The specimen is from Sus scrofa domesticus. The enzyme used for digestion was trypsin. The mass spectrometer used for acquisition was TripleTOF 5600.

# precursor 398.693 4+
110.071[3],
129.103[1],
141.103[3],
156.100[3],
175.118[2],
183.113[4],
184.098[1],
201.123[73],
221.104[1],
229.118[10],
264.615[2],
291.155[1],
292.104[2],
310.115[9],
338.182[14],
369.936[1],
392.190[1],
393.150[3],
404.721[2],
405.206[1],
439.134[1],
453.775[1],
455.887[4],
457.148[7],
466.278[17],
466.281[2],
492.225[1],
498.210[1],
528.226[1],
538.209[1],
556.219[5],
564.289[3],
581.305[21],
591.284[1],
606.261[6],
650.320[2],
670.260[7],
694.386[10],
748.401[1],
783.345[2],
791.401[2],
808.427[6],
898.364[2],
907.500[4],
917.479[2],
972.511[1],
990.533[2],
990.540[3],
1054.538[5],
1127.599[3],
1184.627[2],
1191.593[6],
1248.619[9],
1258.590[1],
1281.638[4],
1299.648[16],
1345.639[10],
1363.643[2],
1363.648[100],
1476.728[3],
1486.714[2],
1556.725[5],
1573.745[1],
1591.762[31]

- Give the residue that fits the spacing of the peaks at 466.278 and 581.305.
  The spacing of 115.027 matches aspartate (D), whose residue mass is 115.027.

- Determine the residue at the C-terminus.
  Arginine (R).

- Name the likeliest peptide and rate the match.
  DIDGHM(ox)VNLDKYR
Assignment confidence: 0.99
Could also be: none

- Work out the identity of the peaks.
  175.12 (y_1), 338.18 (y_2), 466.28 (y_3), 581.31 (y_4), 291.16 (y_4 2+), 694.39 (y_5), 808.43 (y_6), 404.72 (y_6 2+), 907.50 (y_7), 1054.54 (y_8), 1191.59 (y_9), 1248.62 (y_10), 1363.64 (y_11), 1476.73 (y_12), 369.94 (y_12 4+), 229.12 (b_2), 898.36 (b_8), 791.40 (y_6-NH3), 990.54 (y_8-CH4SO), 1127.60 (y_9-CH4SO), 1299.65 (y_11-CH4SO), 1345.64 (y_11-H2O), 201.12 (a_2), 1591.76 (precursor), 310.12 (internal DGH), 457.15 (internal DGHM(ox)), 498.21 (internal HM(ox)VN), 110.07 (imm(H))